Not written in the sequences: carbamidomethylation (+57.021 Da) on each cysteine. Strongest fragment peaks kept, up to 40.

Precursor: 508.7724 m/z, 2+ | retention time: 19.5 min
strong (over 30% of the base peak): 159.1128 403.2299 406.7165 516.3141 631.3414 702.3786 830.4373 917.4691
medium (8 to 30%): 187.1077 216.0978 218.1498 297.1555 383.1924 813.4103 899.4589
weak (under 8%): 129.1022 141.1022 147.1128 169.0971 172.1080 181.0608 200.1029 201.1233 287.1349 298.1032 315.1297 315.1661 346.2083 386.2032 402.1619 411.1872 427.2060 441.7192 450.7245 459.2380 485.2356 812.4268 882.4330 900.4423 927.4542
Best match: VSQADIGQAK
Assignment confidence: 0.99
Precursor error: +0.4 ppm; Intensity explained: 92%; Bonds covered: 9 of 9; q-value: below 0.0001; Precursor neutral mass: 1015.530 Da; Residues the ladder does not order: none
Ions assigned: 147.1128 = y1; 218.1498 = y2; 346.2083 = y3; 403.2299 = y4; 516.3141 = y5; 631.3414 = y6; 702.3786 = y7; 830.4373 = y8; 917.4691 = y9; 459.2380 = y9(2+); 187.1077 = b2; 315.1661 = b3; 386.2032 = b4; 129.1022 = y1-H2O; 201.1233 = y2-NH3; 812.4268 = y8-H2O; 813.4103 = y8-NH3; 406.7165 = y8-H2O(2+); 899.4589 = y9-H2O; 900.4423 = y9-NH3; 450.7245 = y9-NH3(2+); 169.0971 = b2-H2O; 297.1555 = b3-H2O; 159.1128 = a2; 172.1080 = QA-CO internal; 200.1029 = QA internal; 216.0978 = SQ internal; 287.1349 = SQA internal; 315.1297 = QAD internal; 402.1619 = SQAD internal

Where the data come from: Species listed for the study: Sulfurospirillum multivorans and Sulfurospirillum cavolei NBRC 109482. Digest: trypsin. Instrument: Orbitrap Fusion, HCD.